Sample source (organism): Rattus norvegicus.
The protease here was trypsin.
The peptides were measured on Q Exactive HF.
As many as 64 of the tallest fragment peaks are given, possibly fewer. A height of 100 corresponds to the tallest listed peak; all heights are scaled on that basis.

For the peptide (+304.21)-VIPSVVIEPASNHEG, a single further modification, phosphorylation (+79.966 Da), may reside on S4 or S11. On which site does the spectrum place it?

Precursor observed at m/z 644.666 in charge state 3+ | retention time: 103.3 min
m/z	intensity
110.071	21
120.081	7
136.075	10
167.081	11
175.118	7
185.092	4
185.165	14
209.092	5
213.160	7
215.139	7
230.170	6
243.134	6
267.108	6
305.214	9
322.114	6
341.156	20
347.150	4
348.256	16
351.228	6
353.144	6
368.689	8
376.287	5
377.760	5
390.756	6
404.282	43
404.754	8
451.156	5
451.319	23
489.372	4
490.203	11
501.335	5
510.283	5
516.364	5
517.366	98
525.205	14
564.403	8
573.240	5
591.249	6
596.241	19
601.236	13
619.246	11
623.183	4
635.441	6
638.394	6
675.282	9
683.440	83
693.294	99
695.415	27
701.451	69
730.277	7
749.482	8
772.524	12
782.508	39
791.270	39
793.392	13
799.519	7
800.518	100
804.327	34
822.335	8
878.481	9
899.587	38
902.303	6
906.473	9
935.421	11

b4 at 701.451, y7 at 791.270 and b5 at 800.518 can be matched with the modification on S11, but not with it on S4. The modification resides on S11; written in full, (+304.21)-VIPSVVIEPAS(+79.97)NHEG.

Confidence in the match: secure
Labelled peaks: y5 at 623.18, y7 at 791.27, b1 at 404.28, b2 at 517.37, b4 at 701.45, b5 at 800.52, b6 at 899.59, y5-H3PO4 at 525.21, y6-H3PO4 at 596.24, y7-H3PO4 at 693.29, y7-H3PO4++ at 347.15, y8-H3PO4 at 822.34, y8-H2O at 902.30, y9-H3PO4 at 935.42, b4-H2O at 683.44, b5-H2O at 782.51, a1 at 376.29, a2 at 489.37, a5 at 772.52, int PS-H2O at 167.08, int PS at 185.09, int VI-CO at 185.17, int VI at 213.16, int IE-CO at 215.14, int IE at 243.13, int HE at 267.11, imm H at 110.07, tag ion at 305.21